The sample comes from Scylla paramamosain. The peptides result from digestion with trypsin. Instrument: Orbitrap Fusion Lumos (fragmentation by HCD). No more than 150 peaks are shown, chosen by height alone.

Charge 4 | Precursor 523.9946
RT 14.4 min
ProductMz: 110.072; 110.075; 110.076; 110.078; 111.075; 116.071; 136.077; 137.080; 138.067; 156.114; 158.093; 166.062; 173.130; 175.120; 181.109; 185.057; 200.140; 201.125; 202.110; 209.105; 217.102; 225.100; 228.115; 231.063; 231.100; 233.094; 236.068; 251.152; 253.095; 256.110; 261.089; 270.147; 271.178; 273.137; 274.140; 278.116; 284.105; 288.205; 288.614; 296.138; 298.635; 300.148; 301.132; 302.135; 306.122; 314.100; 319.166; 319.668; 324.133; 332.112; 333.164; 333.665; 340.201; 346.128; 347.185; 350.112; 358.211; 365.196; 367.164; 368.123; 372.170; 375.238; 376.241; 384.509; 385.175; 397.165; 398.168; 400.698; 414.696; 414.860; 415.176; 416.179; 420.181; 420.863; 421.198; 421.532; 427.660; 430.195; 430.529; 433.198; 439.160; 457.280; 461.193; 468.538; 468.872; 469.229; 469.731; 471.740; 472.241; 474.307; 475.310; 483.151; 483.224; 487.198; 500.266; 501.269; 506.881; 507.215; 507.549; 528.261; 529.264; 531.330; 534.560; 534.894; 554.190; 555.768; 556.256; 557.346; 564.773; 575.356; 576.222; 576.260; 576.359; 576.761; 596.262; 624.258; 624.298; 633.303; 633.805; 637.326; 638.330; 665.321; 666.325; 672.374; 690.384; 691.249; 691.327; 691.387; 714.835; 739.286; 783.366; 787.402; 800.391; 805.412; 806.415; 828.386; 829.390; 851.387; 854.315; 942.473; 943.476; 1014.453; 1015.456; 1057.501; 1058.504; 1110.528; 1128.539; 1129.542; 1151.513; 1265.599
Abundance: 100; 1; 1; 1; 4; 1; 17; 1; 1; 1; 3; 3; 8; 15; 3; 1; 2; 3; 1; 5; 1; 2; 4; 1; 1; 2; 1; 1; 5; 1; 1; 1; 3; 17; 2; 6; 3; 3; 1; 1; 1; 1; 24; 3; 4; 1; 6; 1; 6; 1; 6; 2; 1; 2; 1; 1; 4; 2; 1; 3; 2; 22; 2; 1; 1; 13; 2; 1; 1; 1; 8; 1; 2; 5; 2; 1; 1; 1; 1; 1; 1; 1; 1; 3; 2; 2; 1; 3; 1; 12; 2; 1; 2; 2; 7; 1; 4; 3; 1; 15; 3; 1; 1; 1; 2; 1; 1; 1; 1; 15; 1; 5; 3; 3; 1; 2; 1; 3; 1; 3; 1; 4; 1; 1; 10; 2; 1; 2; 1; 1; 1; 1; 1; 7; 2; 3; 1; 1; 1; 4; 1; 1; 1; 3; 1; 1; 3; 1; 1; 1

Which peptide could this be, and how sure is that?
HYNIHYHADHDDTVSIR (99%)

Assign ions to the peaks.
ion	m/z
y1	175.120
y2	288.205
y3	375.238
y4	474.307
y5	575.356
y6	690.384
y7	805.412
y8	942.473
y8++	471.740
y9	1057.501
y10	1128.539
y10++	564.773
y11	1265.599
y11++	633.303
y12++	714.835
y13++	783.366
b2	301.132
b3	415.176
b4	528.261
b5	665.321
b5++	333.164
b6	828.386
b6++	414.696
b7++	483.224
b9	1151.513
b9++	576.260
b9+++	384.509
b10+++	430.195
b11+++	468.538
b12+++	506.881
y1-NH3	158.093
y2-NH3	271.178
y3-NH3	358.211
y4-NH3	457.280
y5-H2O	557.346
y6-H2O	672.374
y7-H2O	787.402
y10-H2O	1110.528
y10-H2O++	555.768
y10-NH3++	556.256
y11-H2O++	624.298
b3-H2O	397.165
a2	273.137
a4	500.266
a5	637.326
a6	800.391
internal TV-CO	173.130
internal HA-CO	181.109
internal TV	201.125
internal HA	209.105
internal DH-CO	225.100
internal DD	231.063
internal IH	251.152
internal DH	253.095
internal YN	278.116
internal DDT-H2O	314.100
internal HAD	324.133
internal DDT	332.112
internal NIH	365.196
internal DHD	368.123
internal YHA	372.170
internal ADHD	439.160
internal HADH	461.193
internal DHDD	483.151
internal YHAD	487.198
imm. H	110.072
imm. Y	136.077
imm. Y isotope	137.080
a2 isotope	274.140
b2 isotope	302.135
b5++ isotope	333.665
y3 isotope	376.241
b3-H2O isotope	398.168
b3 isotope	416.179
b10+++ isotope	430.529
b11+++ isotope	468.872
y8++ isotope	472.241
y4 isotope	475.310
a4 isotope	501.269
b12+++ isotope	507.215
b12+++ 2nd isotope	507.549
b4 isotope	529.264
y5 isotope	576.359
b9++ isotope	576.761
y11++ isotope	633.805
a5 isotope	638.330
b5 isotope	666.325
y6 isotope	691.387
y7 isotope	806.415
b6 isotope	829.390
y8 isotope	943.476
y9 isotope	1058.504
y10 isotope	1129.542

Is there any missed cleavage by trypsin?
Zero.

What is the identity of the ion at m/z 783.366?
m/z 783.366 is due to y13++, that is, the last 13 residues (HYHADHDDTVSIR), charge 2+.